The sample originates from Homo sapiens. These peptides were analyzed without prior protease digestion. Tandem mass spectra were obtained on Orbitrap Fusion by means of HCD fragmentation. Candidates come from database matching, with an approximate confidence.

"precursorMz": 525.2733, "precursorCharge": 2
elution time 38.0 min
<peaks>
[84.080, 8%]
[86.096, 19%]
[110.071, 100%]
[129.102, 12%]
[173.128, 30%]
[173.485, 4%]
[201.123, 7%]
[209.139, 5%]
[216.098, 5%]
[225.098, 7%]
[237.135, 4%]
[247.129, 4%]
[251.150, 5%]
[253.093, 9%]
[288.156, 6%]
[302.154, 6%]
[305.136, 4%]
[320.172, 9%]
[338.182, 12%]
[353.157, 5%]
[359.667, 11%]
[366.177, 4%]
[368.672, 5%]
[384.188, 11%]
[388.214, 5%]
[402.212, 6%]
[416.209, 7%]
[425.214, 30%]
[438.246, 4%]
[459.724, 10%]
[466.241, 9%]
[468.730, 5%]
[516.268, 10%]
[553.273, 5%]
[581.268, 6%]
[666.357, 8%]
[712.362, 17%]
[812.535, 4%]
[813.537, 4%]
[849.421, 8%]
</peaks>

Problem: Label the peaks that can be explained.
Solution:
- y2+, 247.129
- y3+, 384.188
- y6+, 712.362
- y7+, 849.421
- b2+, 201.123
- b3+, 338.182
- b4+, 425.214
- b5+, 553.273
- b6+, 666.357
- b7++, 402.212
- b8++, 459.724
- y3-H2O+, 366.177
- y7-H2O++, 416.209
- b3-H2O+, 320.172
- a2+, 173.128
- precursor-H2O++, 516.268
- internal SQ, 216.098
- internal HS, 225.098
- internal LH, 251.150
- internal HD, 253.093
- internal HSQ, 353.157
- internal LHSQ, 466.241
- immonium L/I, 86.096
- immonium H, 110.071

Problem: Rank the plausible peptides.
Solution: SLHSQLHDL
Reliability: secure